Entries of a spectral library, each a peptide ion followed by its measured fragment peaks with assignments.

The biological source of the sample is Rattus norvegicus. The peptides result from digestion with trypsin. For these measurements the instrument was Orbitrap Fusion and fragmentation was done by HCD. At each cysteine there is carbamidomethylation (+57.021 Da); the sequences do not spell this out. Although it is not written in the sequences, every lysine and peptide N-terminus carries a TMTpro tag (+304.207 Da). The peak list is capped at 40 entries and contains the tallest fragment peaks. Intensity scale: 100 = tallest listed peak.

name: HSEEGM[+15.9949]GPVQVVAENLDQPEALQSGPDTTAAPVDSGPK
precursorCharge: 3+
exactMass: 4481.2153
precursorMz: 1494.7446
productMz: [169.134, 173.497, 173.502, 227.103, 298.140, 305.214, 314.135, 338.135, 409.172, 411.224, 414.279, 442.274, 451.320, 524.738, 529.306, 539.283, 548.373, 605.394, 608.802, 609.302, 622.799, 623.300, 631.313, 654.828, 655.331, 658.348, 686.827, 692.426, 736.362, 785.895, 786.395, 787.391, 807.453, 821.414, 844.413, 991.447, 1003.574, 1074.611, 1145.651, 1244.589]
h: [9, 31, 41, 17, 38, 10, 9, 10, 10, 10, 9, 22, 14, 14, 12, 13, 56, 47, 14, 14, 12, 17, 12, 9, 10, 16, 39, 63, 22, 8, 11, 19, 33, 9, 8, 10, 100, 26, 10, 9]
label: [null, null, null, "int(PE)", "int(PEA)", "cleaved tag", "int(PDT)", null, null, "int(PEAL)", "a1", "b1", "y1", "b7^2", "b2", "int(PEALQ)", "y2", "y3", null, null, "b9^2", "b9^2+i", null, null, null, "b3", "b10^2", "y4", "b11^2", "b12^2", "b12^2+i", "b4", "y5", "b13^2", "b5", "b6", "y7", "y8", "y9", "b9"]
Chance of being right: 99%